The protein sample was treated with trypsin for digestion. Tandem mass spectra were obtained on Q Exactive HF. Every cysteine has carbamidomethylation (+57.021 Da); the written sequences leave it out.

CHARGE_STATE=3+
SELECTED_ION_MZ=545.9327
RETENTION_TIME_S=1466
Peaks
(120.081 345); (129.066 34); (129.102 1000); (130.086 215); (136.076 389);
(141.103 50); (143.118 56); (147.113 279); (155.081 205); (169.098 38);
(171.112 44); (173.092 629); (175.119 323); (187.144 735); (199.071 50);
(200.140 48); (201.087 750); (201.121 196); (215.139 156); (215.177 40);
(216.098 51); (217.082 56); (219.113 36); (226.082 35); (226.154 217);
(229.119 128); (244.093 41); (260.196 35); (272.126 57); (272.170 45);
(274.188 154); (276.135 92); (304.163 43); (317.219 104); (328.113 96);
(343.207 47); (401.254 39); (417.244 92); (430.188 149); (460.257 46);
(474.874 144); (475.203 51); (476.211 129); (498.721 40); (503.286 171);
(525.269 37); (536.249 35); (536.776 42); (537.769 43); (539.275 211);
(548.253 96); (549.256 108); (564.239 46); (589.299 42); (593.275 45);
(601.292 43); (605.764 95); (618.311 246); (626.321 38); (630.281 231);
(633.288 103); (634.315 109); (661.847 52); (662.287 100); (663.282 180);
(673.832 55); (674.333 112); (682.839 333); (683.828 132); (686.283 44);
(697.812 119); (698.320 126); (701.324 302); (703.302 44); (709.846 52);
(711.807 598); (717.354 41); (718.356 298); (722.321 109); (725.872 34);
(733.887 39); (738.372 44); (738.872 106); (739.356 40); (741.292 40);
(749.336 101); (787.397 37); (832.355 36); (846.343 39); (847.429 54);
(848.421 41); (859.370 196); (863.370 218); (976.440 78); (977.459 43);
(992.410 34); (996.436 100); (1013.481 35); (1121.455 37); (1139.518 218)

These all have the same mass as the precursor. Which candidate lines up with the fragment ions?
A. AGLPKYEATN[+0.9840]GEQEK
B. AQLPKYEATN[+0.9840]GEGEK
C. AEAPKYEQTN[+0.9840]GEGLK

C.

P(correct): 99%
Identified fragments: y1-H2O 129.10, y1-NH3 130.09, immonium Y 136.08, y1 147.11, a2 173.09, b2 201.09, int GEG-H2O 226.08, int GEG 244.09, y2 260.20, b3 272.13, y3 317.22, int APKY 460.26, y5 503.29, y6-NH3 601.29, y6 618.31, y11 2+ 634.32, y12-H2O 2+ 673.83, y12-NH3 2+ 674.33, y12 2+ 682.84, y13-NH3 2+ 709.85, y13 2+ 718.36, y8 847.43, y9 976.44, y10 1139.52